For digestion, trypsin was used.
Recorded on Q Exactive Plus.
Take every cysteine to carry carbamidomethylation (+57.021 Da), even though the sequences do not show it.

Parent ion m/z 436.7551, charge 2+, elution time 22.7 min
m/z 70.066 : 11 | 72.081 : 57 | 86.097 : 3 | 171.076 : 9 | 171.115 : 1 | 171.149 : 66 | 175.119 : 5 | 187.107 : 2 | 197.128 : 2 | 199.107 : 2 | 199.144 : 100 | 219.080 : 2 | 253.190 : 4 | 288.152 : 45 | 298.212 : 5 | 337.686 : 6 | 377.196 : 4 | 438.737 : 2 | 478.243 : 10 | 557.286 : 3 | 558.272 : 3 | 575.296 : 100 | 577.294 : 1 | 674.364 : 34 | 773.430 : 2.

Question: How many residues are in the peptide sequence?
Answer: It contains 8 residues.

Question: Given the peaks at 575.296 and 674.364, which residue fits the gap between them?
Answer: Subtraction gives 99.068, which matches the residue mass of valine (V) (99.068).

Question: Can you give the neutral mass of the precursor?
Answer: Subtract 1.00728 from the m/z and multiply the result by 2: 871.496 Da.

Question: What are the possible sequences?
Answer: VVVPTAMR (prob. 99%)

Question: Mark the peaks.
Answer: y1 (175.119), y3 (377.196), y4 (478.243), y5 (575.296), y5 2+ (288.152), y6 (674.364), y6 2+ (337.686), y7 (773.430), b2 (199.144), b3 (298.212), y5-H2O (557.286), y5-NH3 (558.272), a2 (171.149), VP internal (197.128), PT internal (199.107), imm. P (70.066), imm. V (72.081)

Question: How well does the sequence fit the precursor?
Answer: Error in ppm: +0.8 (calculated m/z 436.7548).

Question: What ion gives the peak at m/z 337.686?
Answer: For m/z 337.686, the assignment is y6 2+: the last 6 residues (VPTAMR), charge 2+.

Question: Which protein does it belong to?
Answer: Large ribosomal subunit protein uL13 (NEZAVI_LOCUS10920, A0A9P0MSU1), residues 120 to 127.